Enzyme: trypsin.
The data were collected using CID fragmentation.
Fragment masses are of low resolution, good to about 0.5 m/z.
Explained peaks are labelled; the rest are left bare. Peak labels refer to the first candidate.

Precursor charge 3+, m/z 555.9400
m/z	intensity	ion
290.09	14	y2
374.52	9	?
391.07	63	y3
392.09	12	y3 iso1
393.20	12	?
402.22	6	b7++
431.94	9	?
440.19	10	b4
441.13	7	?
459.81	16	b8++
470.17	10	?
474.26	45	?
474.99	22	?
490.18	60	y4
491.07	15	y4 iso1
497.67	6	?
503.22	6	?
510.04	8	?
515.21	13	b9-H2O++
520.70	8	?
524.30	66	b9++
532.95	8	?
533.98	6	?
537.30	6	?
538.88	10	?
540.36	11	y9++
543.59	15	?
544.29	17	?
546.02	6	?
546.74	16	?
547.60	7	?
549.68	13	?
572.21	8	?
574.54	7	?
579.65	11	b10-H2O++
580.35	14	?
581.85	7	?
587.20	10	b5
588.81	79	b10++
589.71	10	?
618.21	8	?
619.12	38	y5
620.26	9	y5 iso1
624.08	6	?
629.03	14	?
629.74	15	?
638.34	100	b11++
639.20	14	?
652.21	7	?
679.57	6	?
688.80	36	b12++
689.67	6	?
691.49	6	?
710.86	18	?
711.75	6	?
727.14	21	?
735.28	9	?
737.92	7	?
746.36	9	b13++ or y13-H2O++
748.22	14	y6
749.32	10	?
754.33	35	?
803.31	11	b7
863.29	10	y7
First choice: RIGIFSEN(deam)EEVTDR (almost certain, 98%)
Modifications: deamidation on N8; Molecular formula: C70H112N20O27; Mass error: -1.4 ppm; Explained intensity: 56%